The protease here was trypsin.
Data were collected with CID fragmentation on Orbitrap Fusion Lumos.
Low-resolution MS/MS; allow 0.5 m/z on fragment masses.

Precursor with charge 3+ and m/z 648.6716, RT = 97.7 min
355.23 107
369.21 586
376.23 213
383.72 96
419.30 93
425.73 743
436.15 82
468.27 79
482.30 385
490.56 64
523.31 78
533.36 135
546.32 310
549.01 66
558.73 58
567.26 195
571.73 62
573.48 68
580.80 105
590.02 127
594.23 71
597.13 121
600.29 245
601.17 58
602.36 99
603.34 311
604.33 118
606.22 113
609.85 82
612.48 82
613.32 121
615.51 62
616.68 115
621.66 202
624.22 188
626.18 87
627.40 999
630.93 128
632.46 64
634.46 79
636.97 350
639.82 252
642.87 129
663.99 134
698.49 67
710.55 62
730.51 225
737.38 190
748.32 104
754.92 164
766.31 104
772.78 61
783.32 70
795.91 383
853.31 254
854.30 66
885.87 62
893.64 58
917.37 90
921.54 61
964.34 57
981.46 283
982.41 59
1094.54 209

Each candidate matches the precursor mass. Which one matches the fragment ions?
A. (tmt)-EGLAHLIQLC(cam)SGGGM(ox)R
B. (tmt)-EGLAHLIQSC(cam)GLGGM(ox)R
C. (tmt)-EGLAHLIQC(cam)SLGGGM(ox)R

B. Matching the b and y ions to the spectrum gives 15 for A, 20 for B and 16 for C.

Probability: 99%
Peaks accounted for:
  436.15 y4
  606.22 y6
  766.31 y7
  383.72 y7++
  853.31 y8
  981.46 y9
  1094.54 y10
  600.29 b4
  737.38 b5
  369.21 b5++
  425.73 b6++
  482.30 b7++
  546.32 b8++
  590.02 b9++
  698.49 b11++
  754.92 b12++
  783.32 b13++
  748.32 y7-H2O
  964.34 y9-NH3
  663.99 y12-H2O++
  580.80 b9-H2O++
  642.87 prec-H2O+++
  601.17 b4 13C
  854.30 y8 13C
  982.41 y9 13C